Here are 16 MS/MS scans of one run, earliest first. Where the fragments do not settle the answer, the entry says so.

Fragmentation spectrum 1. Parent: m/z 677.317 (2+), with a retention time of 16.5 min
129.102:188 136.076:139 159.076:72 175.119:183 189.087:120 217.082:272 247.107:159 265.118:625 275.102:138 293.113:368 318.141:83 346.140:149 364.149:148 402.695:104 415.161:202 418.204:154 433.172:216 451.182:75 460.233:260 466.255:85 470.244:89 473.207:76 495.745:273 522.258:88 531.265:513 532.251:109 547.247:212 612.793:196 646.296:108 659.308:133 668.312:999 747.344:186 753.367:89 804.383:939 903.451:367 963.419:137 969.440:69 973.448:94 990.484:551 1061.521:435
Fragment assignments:
parent-H2O(2+) 668.312
y6 804.383
a2 265.118
y8 990.484
y9(2+) 531.265
y9 1061.521
b2 293.113
y7 903.451
y8(2+) 495.745
b4-H2O 433.172
y4 547.247
y10(2+) 612.793
y1 175.119
y3 418.204
b3-H2O 346.140
b3 364.149
imm. Y 136.076
b2-H2O 275.102
y6(2+) 402.695
y9-H2O(2+) 522.258
b4 451.182
int AS 159.076
Top candidate: EYASVKEENER, 0.99

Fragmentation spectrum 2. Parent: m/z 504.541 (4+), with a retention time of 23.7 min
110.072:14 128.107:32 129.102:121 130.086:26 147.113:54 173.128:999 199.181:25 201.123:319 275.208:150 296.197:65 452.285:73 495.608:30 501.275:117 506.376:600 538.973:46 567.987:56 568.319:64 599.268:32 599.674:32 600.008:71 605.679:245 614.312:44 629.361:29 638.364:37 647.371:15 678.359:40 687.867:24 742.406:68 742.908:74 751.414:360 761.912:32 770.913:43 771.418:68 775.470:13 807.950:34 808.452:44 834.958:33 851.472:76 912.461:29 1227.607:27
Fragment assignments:
a2 173.128
y12(2+) 751.414
b2 201.123
y15(3+) 605.679
y2 275.208
y1-H2O 129.102
y12(3+) 501.275
y14(2+) 851.472
y12-NH3(2+) 742.908
y7(2+) 452.285
y12-H2O(2+) 742.406
b3-H2O 296.197
y14(3+)+i 568.319
y14(3+) 567.987
y1 147.113
y13(3+) 538.973
y13(2+)+i 808.452
y10(2+) 638.364
y13(2+) 807.950
int PEKED 599.268
y5-H2O 629.361
y1-NH3 130.086
y5 647.371
y6 775.470
Top candidate: SLLSLPEKEDKKEKDKK, 0.99

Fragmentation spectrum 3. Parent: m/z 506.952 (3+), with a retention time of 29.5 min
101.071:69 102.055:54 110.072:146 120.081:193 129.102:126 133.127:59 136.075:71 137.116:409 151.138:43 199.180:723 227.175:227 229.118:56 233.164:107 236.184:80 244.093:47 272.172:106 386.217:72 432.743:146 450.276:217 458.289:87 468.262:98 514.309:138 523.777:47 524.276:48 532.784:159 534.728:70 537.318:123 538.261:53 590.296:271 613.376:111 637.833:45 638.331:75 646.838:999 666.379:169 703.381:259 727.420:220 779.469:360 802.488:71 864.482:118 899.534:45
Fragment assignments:
y11(2+) 646.838
a2 199.180
y10(2+) 590.296
y12(2+) 703.381
b2 227.175
y6 727.420
y9(2+) 532.784
y7(2+) 432.743
imm. H 110.072
y4 514.309
y7 864.482
y5 613.376
y2 272.172
y8(2+) 468.262
y11-NH3(2+) 638.331
y3 386.217
int LD 229.118
imm. E 102.055
y9-H2O(2+)+i 524.276
y9-H2O(2+) 523.777
y11-H2O(2+) 637.833
Top candidate: IILDEAHNVKNPR, 0.99

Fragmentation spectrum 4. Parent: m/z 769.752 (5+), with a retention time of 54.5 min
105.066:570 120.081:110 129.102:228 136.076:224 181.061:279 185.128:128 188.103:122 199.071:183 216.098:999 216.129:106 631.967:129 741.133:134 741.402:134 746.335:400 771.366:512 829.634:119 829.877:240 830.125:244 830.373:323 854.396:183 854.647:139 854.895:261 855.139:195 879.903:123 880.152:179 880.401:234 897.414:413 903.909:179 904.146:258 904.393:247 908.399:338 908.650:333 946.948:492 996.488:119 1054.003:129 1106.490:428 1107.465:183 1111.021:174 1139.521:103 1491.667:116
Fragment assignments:
b2 216.098
y15(2+) 946.948
y8 1106.490
y14(2+) 897.414
y11(2+) 746.335
imm. Y 136.076
b2-NH3 199.071
y18(2+) 1111.021
y17(2+) 1054.003
a2 188.103
y16(2+) 996.488
y11 1491.667
imm. F 120.081
Top candidate: SQNTVC[+57.0215]RPC[+57.0215]GPGFYNDVVSSKPC[+57.0215]KPC[+57.0215]TWC[+57.0215]NLR, 0.90

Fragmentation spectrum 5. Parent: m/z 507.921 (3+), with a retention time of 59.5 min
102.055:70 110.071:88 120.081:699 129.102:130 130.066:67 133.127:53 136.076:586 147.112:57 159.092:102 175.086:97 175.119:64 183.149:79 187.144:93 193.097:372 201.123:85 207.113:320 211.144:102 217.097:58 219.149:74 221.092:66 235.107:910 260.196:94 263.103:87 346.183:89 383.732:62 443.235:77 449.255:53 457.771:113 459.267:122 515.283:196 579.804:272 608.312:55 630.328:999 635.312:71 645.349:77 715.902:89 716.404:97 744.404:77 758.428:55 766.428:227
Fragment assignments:
y10(2+) 630.328
a2 235.107
imm. F 120.081
y9(2+) 579.804
y8(2+) 515.283
y4 459.267
y7(2+) 457.771
imm. W 159.092
y3 346.183
b2 263.103
y5 645.349
imm. E 102.055
y1 175.119
y6 758.428
y7-NH3(2+) 449.255
Top candidate: DFTEDRIWLNGR, 0.99

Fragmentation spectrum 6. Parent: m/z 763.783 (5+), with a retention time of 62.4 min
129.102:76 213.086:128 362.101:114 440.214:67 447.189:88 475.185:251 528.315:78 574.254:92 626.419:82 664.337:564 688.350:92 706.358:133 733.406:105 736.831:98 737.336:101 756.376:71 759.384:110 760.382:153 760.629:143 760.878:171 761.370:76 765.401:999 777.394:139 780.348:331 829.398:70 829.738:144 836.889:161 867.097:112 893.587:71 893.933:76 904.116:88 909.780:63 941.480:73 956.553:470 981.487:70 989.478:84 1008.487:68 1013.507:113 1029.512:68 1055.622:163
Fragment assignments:
y14(2+) 780.348
y15(2+) 836.889
parent-NH3(5+) 760.382
y23(3+)+i 829.738
b7 777.394
b6 706.358
y28(3+) 1013.507
y24(3+) 867.097
b7-H2O 759.384
y13(2+)+i 737.336
y13(2+) 736.831
b6-H2O 688.350
b9 989.478
y1-H2O 129.102
y8 941.480
y23(3+) 829.398
int PDVQ 440.214
y25(3+) 909.780
Top candidate: EKFAMVAPDVQIEDGKGTILISSEEGETEANNHKK, 0.90

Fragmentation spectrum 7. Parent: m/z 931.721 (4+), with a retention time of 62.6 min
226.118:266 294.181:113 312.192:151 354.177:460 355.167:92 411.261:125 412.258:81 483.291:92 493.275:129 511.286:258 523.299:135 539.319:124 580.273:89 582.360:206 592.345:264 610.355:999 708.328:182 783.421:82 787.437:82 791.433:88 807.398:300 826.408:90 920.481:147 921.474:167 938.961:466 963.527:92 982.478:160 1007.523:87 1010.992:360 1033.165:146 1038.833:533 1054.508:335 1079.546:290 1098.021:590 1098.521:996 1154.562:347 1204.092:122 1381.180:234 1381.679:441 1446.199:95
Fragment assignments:
b7 610.355
y23(2+)+i 1098.521
y23(2+) 1098.021
y31(3+) 1038.833
y19(2+) 938.961
int PQQ 354.177
y28(2+)+i 1381.679
y21(2+) 1010.992
y24(2+) 1154.562
y22(2+) 1054.508
y11 1079.546
int PQ 226.118
b7-H2O 592.345
b6 511.286
y28(2+) 1381.180
a7 582.360
int PQQPEQ 708.328
int PTL 312.192
y5 523.299
b6-H2O 493.275
int PTLV 411.261
y25(2+) 1204.092
int PTL-H2O 294.181
a6 483.291
b10 963.527
y8 826.408
int PQQPE 580.273
Top candidate: GAAPTLVPQQPEQVLSSGSPAASEARDPGVSESPPPGR, 0.90

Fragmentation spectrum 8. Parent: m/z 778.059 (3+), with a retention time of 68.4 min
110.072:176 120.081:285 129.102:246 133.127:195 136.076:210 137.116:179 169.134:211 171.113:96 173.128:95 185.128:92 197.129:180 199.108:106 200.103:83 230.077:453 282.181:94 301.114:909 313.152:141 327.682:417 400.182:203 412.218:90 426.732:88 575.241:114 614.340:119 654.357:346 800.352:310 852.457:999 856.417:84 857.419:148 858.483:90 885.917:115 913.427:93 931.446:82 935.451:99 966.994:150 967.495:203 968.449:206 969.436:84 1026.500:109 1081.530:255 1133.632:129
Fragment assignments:
y8 852.457
b3 301.114
b2 230.077
y6(2+) 327.682
y6 654.357
imm. F 120.081
int VP-CO 169.134
b4 400.182
y19(2+)+i 967.495
int VP 197.129
y19(2+) 966.994
int GAPS 313.152
y11 1133.632
int PSFQD 575.241
int PT 199.108
int AV 171.113
int PAI 282.181
int AI 185.128
y8(2+) 426.732
Top candidate: DNAVPGAPSFQDPAIPTPPPSTR, 0.90

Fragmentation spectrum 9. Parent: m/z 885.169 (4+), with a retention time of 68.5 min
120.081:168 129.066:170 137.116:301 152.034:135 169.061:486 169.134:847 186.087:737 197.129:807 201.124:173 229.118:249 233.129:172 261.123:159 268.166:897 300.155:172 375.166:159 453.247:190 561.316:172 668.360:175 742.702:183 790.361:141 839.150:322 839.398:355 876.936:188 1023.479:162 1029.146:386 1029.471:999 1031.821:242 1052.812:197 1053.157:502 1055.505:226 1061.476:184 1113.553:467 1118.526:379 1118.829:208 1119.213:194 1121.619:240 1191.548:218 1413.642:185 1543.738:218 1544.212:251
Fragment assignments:
y26(3+)+i 1029.471
int PVA 268.166
b2 186.087
b2-NH3 169.061
y26(3+) 1029.146
y10 1121.619
y27(3+) 1052.812
b5 453.247
y6 668.360
y10(2+) 561.316
imm. F 120.081
int PYN 375.166
Top candidate: GQPVAPYNTTQFLMDDHDQEEPDLKTGLYSK, 0.60; another sequence or form, 0.40

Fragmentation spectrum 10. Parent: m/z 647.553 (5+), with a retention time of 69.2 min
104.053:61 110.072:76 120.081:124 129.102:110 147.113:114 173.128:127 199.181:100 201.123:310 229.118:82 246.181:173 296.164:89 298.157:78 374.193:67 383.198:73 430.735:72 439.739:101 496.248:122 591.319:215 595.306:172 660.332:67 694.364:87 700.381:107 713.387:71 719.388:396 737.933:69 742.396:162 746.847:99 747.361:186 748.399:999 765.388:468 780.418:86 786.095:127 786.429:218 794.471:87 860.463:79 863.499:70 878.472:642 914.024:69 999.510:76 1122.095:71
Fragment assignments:
y20(3+) 748.399
b9 878.472
b8 765.388
y19(3+) 719.388
b2 201.123
y21(3+)+i 786.429
y2 246.181
y21(3+) 786.095
a2 173.128
imm. F 120.081
b5 496.248
y1 147.113
y1-H2O 129.102
y18(3+) 700.381
b9(2+) 439.739
y13(2+) 794.471
int VE 229.118
b9-H2O 860.463
imm. H 110.072
b8(2+) 383.198
b9-H2O(2+) 430.735
y20(2+) 1122.095
y12(2+) 737.933
b8-H2O(2+) 374.193
imm. M 104.053
Top candidate: TVAHSPTALISGGTDTHLVFRPLMEKVEVK, 0.90

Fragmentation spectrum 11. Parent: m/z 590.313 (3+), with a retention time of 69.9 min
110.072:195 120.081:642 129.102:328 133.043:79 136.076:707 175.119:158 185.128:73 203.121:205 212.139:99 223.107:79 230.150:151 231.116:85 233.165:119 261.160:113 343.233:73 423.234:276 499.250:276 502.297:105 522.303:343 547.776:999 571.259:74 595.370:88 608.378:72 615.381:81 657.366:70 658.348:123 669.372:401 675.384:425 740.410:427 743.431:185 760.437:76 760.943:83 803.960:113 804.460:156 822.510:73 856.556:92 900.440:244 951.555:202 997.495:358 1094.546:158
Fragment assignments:
y9(2+) 547.776
imm. F 120.081
y6 740.410
b6 675.384
y5 669.372
y8 997.495
y4 522.303
y8(2+) 499.250
y3 423.234
y7 900.440
y1 175.119
y9 1094.546
b2 230.150
int LF-CO 233.165
int LF 261.160
b2-H2O 212.139
imm. C(cam) 133.043
b3 343.233
b6-H2O 657.366
Top candidate: TKLFGQPPC[+57.0215]AFVTFR, 0.99

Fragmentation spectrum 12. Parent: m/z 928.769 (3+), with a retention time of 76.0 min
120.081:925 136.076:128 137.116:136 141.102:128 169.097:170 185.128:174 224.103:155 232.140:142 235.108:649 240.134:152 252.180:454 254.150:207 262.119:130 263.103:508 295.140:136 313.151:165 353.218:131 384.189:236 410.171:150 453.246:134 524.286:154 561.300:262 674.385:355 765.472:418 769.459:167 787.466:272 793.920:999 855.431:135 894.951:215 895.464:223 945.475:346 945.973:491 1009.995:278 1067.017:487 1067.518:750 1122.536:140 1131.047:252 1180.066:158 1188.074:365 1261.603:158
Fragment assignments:
y14(2+) 793.920
imm. F 120.081
y19(2+)+i 1067.518
a2 235.108
b2 263.103
y17(2+)+i 945.973
y19(2+) 1067.017
y21(2+) 1188.074
y6 674.385
y17(2+) 945.475
y18(2+) 1009.995
y7 787.466
y5 561.300
y20(2+) 1131.047
y16(2+) 894.951
int PA 169.097
y7-H2O 769.459
y22(2+) 1261.603
b3 410.171
y2 232.140
y20-NH3(2+) 1122.536
int FN 262.119
int PA-CO 141.102
Top candidate: DFFNQNETSDPARDTC[+57.0215]VILTVEGR, 0.99

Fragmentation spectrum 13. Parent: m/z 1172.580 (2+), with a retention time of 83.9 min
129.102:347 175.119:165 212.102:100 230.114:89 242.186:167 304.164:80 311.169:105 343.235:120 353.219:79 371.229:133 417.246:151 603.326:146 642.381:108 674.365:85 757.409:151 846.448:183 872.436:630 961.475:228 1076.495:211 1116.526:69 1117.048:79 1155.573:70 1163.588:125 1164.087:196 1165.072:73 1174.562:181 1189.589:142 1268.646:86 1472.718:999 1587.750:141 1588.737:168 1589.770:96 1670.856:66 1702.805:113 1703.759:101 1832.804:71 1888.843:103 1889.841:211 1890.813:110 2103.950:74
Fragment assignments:
y12 1472.718
b8 872.436
y8 961.475
y16+i 1889.841
y9 1076.495
y7 846.448
b2 242.186
y1 175.119
b7 757.409
y3 417.246
y4 603.326
y10 1189.589
y13 1587.750
b3 343.235
b6 642.381
y16 1888.843
b11 1268.646
y5 674.365
y2 304.164
b10 1155.573
Top candidate: IKTLGEDDPWLDDTAAWIER, 0.99

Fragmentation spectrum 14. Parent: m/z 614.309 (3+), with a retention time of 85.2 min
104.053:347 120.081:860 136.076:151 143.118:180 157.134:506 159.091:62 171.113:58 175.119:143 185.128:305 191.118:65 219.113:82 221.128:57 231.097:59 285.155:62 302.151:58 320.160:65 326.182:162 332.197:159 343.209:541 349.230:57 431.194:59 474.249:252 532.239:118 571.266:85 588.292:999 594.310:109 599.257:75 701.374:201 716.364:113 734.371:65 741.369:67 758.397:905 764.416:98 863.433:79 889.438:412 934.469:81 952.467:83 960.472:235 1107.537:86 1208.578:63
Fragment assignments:
y5 588.292
y7 758.397
imm. F 120.081
y3 343.209
a2 157.134
y8 889.438
imm. M 104.053
b2 185.128
y4 474.249
y9 960.472
y6 701.374
int GI-CO 143.118
y3-NH3 326.182
b3 332.197
y1 175.119
b7-H2O 716.364
y10 1107.537
y5-NH3 571.266
int FA 219.113
b9-H2O 934.469
b8-H2O 863.433
y7-NH3 741.369
int FA-CO 191.118
int FAT 320.160
b7 734.371
int GIN 285.155
int TE 231.097
int MGI 302.151
int GI 171.113
Top candidate: ALFATETFAMGINMPAR, 0.99

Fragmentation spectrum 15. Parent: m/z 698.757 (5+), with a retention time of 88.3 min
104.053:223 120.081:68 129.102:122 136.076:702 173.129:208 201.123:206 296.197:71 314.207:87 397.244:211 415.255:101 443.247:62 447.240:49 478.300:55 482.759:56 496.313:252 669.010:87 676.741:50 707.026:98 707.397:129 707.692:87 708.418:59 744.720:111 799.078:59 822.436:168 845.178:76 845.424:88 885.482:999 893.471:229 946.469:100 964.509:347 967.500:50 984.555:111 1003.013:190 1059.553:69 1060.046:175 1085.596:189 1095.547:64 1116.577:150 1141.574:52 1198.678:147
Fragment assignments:
imm. Y 136.076
y9 964.509
y8 893.471
imm. M 104.053
b17(2+) 1003.013
y7 822.436
b19(2+) 1116.577
y1-H2O 129.102
b19(3+) 744.720
b17(3+) 669.010
b18(2+) 1059.553
imm. F 120.081
y10 1095.547
int PNRLNL 708.418
b20(3+) 799.078
y9(2+) 482.759
b16(2+) 967.500
y8(2+) 447.240
Top candidate: LPDGYEFKFPNRLNLEAINYMAADGDFKIK, 0.90

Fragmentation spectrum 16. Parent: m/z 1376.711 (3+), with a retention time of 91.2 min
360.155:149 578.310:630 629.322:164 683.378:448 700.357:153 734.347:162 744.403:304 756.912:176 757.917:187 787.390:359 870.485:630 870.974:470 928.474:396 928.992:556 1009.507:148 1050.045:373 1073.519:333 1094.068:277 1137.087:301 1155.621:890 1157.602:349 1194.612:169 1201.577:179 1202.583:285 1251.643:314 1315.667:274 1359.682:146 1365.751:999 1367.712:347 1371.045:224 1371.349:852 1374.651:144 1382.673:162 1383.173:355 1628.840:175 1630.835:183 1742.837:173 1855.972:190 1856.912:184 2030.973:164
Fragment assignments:
y13 1365.751
y11 1155.621
y16(2+) 870.485
y11(2+) 578.310
y13(2+) 683.378
b17(2+) 928.474
y19(2+) 1050.045
b7 787.390
b10 1073.519
y7 744.403
y21(2+) 1137.087
y35-NH3(2+) 1856.912
b11 1201.577
y14(2+) 756.912
b5 629.322
int PFDLNF 734.347
b6 700.357
int PFD 360.155
Top candidate: RLETEASTGQQLNSLNLSSPFDLNFPLPGEKGPAC[+57.0215]LVK, 0.90

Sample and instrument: The sample was obtained from Homo sapiens. Recorded for this sample: extract: whole proteome; method: triplex SILAC (light/medium/heavy), basic reversed-phase fractionation, Q Exactive; silac mix: light DMSO, medium lenalidomide 1 uM, heavy lenalidomide 10 uM; fraction: 02. Enzyme used for proteolysis: trypsin. Fragmentation used: HCD.